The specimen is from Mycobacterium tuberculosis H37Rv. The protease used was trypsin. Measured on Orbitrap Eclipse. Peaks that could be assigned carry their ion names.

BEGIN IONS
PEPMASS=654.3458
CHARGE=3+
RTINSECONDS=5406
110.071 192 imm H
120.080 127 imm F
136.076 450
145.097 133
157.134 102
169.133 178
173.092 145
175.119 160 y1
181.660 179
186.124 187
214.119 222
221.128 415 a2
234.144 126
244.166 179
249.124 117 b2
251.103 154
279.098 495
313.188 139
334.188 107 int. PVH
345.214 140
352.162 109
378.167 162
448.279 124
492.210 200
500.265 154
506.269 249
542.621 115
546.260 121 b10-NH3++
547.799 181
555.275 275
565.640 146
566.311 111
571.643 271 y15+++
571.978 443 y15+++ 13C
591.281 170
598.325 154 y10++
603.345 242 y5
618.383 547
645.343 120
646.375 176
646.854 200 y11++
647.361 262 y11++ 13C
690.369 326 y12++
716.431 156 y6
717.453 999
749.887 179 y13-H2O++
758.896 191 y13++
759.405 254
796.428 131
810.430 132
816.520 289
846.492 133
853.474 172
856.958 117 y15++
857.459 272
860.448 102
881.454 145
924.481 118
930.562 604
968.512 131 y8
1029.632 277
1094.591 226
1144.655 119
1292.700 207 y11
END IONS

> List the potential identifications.
TFPVHSPNIDHIEVVTR [very high, 99%]
Further peaks fit a co-eluting peptide: YDVNVVGLTLSK (2+, m/z 654.36): 234.144 y2, 279.098 b2, 378.167 b3, 448.279 y4, 492.210 b4, 591.281 b5, 618.383 y6, 717.453 y7, 816.520 y8, 860.448 b8, 930.562 y9, 1029.632 y10, 1144.655 y11